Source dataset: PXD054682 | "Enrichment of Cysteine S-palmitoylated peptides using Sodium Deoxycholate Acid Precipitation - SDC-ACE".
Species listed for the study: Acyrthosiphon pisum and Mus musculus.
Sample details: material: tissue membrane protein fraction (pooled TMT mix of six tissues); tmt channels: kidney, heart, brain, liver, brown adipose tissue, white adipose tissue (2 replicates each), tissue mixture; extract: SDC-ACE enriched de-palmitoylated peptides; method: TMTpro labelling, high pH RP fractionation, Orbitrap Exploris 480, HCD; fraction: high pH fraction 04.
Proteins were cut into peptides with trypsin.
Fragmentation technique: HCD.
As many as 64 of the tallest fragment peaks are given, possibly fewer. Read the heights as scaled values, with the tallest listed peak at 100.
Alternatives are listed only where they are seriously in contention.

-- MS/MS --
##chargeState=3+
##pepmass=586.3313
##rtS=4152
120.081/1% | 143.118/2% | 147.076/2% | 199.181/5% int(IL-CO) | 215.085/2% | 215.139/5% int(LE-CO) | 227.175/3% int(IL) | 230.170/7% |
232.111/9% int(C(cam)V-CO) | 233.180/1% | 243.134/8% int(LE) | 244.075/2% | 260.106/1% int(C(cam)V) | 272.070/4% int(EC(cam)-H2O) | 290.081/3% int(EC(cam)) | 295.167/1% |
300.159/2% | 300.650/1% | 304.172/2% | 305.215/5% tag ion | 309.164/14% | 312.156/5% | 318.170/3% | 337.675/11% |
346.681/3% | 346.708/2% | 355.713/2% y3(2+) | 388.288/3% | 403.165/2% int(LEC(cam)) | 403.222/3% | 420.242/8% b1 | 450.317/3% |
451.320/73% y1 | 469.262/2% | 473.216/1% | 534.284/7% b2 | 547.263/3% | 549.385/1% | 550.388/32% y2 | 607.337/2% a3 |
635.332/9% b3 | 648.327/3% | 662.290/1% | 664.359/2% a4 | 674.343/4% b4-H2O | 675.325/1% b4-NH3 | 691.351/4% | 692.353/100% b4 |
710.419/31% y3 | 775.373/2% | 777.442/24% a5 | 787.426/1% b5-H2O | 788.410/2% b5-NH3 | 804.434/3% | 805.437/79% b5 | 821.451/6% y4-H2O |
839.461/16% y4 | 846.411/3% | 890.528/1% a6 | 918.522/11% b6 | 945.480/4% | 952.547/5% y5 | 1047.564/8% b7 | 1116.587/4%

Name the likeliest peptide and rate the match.
(tmtpro)-DNTGILEC(cam)VK(tmtpro)
Certainty: 99%

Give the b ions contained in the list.
b1, b2, b3, b4, b5, b6 and b7.

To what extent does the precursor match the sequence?
Expected m/z 586.3301; deviation +2.0 ppm.

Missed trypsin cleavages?
The peptide contains none.